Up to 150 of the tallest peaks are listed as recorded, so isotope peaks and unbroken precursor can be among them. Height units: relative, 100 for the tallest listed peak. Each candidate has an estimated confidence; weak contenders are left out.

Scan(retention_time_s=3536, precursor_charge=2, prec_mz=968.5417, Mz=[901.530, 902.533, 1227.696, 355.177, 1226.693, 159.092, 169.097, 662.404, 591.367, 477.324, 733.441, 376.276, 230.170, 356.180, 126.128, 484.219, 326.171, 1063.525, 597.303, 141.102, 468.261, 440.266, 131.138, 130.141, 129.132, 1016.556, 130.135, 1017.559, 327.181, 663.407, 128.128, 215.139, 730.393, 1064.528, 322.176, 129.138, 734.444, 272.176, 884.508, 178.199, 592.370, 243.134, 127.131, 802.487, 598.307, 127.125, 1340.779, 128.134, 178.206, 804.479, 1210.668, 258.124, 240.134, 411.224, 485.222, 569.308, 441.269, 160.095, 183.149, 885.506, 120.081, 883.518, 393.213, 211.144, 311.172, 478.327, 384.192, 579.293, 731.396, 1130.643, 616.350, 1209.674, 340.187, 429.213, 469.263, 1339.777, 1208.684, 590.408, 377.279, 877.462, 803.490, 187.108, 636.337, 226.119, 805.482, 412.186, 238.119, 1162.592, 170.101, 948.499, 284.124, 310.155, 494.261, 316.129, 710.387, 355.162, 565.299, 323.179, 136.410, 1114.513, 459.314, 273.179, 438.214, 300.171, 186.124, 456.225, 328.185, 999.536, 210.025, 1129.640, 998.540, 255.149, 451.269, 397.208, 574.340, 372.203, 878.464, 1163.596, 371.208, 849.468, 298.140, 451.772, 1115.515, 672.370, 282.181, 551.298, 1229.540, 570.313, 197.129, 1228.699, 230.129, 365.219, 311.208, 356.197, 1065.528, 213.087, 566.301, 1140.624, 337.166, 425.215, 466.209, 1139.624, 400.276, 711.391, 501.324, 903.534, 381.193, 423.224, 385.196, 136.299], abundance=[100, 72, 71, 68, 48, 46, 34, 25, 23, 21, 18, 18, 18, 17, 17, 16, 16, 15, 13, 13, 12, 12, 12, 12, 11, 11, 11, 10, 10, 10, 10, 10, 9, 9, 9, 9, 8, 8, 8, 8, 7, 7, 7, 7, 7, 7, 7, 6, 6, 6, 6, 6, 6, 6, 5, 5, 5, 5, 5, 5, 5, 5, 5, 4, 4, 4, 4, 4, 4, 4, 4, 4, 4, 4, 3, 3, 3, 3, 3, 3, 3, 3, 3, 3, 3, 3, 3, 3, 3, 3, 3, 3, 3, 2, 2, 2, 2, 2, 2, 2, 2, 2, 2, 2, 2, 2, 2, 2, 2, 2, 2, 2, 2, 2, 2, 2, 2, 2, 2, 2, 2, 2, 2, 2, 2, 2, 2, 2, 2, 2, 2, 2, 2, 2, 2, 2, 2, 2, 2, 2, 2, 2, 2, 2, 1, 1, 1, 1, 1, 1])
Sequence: EIPAWIPLDPAAANTK(tmt)
P(correct): 99%
Calculated mass: 1935.0669 Da | Bonds covered: 14 of 15 | Protein match: Zinc-alpha-2-glycoprotein (Azgp1, Q64726) | Protein positions: 145-160 | Protein's organism: Mus musculus | Neutral mass: 1935.069 Da
Ion assignments: 126.13 -> reporter ion; 127.13 -> reporter ion; 127.13 -> reporter ion; 128.13 -> reporter ion; 128.13 -> reporter ion; 129.13 -> reporter ion; 129.14 -> reporter ion; 130.14 -> reporter ion; 130.14 -> reporter ion; 131.14 -> reporter ion; 141.10 -> internal-PA-CO; 159.09 -> Imm-W; 160.10 -> Imm-W+i; 169.10 -> internal-PA; 170.10 -> internal-PA+i; 183.15 -> internal-IP-CO; 211.14 -> internal-IP; 213.09 -> internal-DP; 215.14 -> a2; 230.13 -> internal-AW-CO; 230.17 -> whole tag; 240.13 -> internal-PAA; 243.13 -> b2; 258.12 -> internal-AW; 272.18 -> internal-WI-CO; 273.18 -> internal-WI-CO+i; 282.18 -> internal-IPA; 284.12 -> internal-DPA; 300.17 -> internal-WI; 311.17 -> internal-PAAA; 322.18 -> b3-H2O; 323.18 -> b3-H2O+i; 326.17 -> internal-PLD; 340.19 -> b3; 355.16 -> internal-DPAA; 355.18 -> internal-PAW; 356.18 -> internal-PAW+i; 371.21 -> internal-AWI; 376.28 -> y1; 377.28 -> y1+i; 393.21 -> b4-H2O; 397.21 -> internal-LDPA; 411.22 -> b4; 423.22 -> internal-PLDP; 425.22 -> internal-PAAAN; 459.31 -> y2-H2O; 468.26 -> internal-IPAW; 469.26 -> internal-IPAW+i; 477.32 -> y2; 478.33 -> y2+i; 494.26 -> internal-PLDPA; 565.30 -> internal-PLDPAA; 566.30 -> internal-PLDPAA+i; 569.31 -> a5; 570.31 -> a5+i; 574.34 -> y3-NH3; 579.29 -> b5-H2O; 591.37 -> y3; 592.37 -> y3+i; 597.30 -> b5; 598.31 -> b5+i; 662.40 -> y4; 663.41 -> y4+i; 710.39 -> b6; 711.39 -> b6+i; 733.44 -> y5; 734.44 -> y5+i; 804.48 -> y6; 805.48 -> y6+i; 883.52 -> y7-H2O; 884.51 -> y7-NH3; 885.51 -> y7-NH3+i; 901.53 -> y7; 902.53 -> y7+i; 903.53 -> y7+2i; 998.54 -> y8-H2O; 999.54 -> y8-NH3; 1016.56 -> y8; 1017.56 -> y8+i; 1129.64 -> y9; 1208.68 -> y10-H2O; 1209.67 -> y10-NH3; 1226.69 -> y10; 1227.70 -> y10+i; 1228.70 -> y10+2i; 1339.78 -> y11

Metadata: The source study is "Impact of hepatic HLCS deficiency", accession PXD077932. Sample: Mus musculus. Experimental condition: run type: fraction series; material: liver; genotype: Hlcs floxed; time: 24 h fasted; tmt mix: eGFP-injected control and iCre-injected Hlcs liver knockout; fraction: 2. Proteolysis: trypsin. Acquisition: HCD on Orbitrap Fusion Lumos.